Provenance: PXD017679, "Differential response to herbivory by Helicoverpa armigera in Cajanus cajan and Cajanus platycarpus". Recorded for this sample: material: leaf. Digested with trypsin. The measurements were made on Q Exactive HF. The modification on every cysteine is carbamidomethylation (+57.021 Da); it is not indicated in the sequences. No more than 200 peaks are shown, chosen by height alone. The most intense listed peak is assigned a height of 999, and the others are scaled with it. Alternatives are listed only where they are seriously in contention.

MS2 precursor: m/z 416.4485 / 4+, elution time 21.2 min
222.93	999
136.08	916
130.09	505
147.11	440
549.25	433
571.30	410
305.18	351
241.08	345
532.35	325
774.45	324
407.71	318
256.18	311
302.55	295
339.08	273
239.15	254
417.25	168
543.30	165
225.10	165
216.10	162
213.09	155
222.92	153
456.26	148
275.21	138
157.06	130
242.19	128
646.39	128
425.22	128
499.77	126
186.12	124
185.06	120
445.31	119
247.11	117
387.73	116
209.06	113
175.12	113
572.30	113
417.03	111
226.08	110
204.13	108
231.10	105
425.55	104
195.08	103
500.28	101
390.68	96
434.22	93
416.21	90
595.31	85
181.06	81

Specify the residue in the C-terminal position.
K, lysine.

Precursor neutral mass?
It comes to 1661.765 Da, via (m/z − 1.00728) × 4.

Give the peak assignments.
147.11  y1 +K
275.21  y2 +K
445.31  y4 +GL
532.35  y5 +S
646.39  y6 +N
774.45  y8 +GA
387.73  y8++
456.26  y9++ +H
499.77  y10++ +S
130.09  y1-NH3
226.08  b2-H2O
216.10  a2
136.08  immonium Y
500.28  y10++ iso1

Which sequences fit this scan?
NEEEYSHGANSGLKK (0.99)

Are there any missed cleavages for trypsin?
Count: 1. Location: after K14.

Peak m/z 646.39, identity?
The peak at m/z 646.39 is the ion y6, which here means the last 6 residues (NSGLKK), charge 1+.

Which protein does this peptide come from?
L-ascorbate peroxidase (KK1_021947, A0A151TMV3), residues 61 to 75.